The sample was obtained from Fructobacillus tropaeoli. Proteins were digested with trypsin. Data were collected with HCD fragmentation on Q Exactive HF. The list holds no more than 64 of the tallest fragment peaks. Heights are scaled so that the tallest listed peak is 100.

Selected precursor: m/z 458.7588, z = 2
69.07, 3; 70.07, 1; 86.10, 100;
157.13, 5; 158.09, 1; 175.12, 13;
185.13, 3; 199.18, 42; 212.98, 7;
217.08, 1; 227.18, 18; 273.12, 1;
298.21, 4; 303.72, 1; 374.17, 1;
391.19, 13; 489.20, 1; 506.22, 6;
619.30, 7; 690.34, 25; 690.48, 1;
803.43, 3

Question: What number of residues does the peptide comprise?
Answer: 8 residues in total.

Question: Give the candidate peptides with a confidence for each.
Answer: {"ILALDTDR": 0.99}

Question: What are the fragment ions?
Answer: Imm-L/I 86.10, int LA-28 157.13, y1-17 158.09, y1 175.12, int LA 185.13, a2 199.18, int DT 217.08, b2 227.18, y2-17 273.12, b3 298.21, y3-17 374.17, y3 391.19, y4-17 489.20, y4 506.22, y5 619.30, y6 690.34, y7 803.43

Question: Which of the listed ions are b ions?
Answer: b2 and b3.

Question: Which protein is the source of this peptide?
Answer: Ribosomal protein S1 (RpsA) (R53137_KAKDMLNK_00085, A0ABN9YIH6), residues 250 to 257 (other genes whose proteins hold it: 1).

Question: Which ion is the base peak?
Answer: At m/z 86.10 the ion is Imm-L/I, which denotes the immonium ion of leucine or isoleucine.